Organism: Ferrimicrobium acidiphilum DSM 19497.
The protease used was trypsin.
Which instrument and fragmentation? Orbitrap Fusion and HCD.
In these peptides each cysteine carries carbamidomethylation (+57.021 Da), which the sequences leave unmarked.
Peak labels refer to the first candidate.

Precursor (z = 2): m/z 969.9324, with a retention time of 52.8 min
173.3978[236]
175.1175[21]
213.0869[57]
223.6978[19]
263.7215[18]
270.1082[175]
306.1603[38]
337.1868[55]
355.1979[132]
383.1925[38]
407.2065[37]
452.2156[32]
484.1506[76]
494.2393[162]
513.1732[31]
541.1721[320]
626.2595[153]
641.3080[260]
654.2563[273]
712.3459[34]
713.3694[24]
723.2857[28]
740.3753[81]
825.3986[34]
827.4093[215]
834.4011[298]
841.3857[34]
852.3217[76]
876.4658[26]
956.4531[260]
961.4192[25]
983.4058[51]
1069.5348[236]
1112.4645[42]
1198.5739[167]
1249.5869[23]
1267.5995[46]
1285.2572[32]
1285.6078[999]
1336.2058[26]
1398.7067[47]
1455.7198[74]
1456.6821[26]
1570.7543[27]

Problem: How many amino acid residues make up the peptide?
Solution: A total of 17 residues.

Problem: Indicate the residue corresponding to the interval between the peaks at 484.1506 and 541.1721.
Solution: Peak-to-peak difference 57.0215; matches glycine (G), residue mass 57.0215.

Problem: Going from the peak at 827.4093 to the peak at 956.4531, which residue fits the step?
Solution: That is a gap of 129.0438, so it matches glutamate (E) (residue mass 129.0426).

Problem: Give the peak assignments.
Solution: y(1)+ 175.1175, y(2)+ 306.1603, y(3)+ 407.2065, y(4)+ 494.2393, y(5)+ 641.3080, y(6)+ 740.3753, y(7)+ 827.4093, y(8)+ 956.4531, y(9)+ 1069.5348, y(10)+ 1198.5739, y(11)+ 1285.6078, y(12)+ 1398.7067, y(13)+ 1455.7198, y(14)+ 1570.7543, y(15)++ 834.4011, b(4)+ 484.1506, b(5)+ 541.1721, b(6)+ 654.2563, b(9)+ 983.4058, b(10)+ 1112.4645, y(11)-H2O+ 1267.5995, y(15)-H2O++ 825.3986, b(7)-H2O+ 723.2857, b(8)-H2O+ 852.3217, a(5)+ 513.1732, a(6)+ 626.2595, p-NH3++ 961.4192, int(PD) 213.0869, int(PDG) 270.1082, int(PDGI) 383.1925

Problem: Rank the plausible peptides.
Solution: CQ[Ammonia-loss]PDGISELESVFSTMR
P(correct): 90%

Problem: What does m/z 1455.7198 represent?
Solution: Peak m/z 1455.7198 -> y(13)+: the last 13 residues (GISELESVFSTMR), charge 1+.

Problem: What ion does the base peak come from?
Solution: Peak at m/z 1285.6078, assigned y(11)+: the last 11 residues (SELESVFSTMR), charge 1+.

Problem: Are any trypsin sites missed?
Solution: It has none.

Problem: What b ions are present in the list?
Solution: b4, b5, b6, b9 and b10.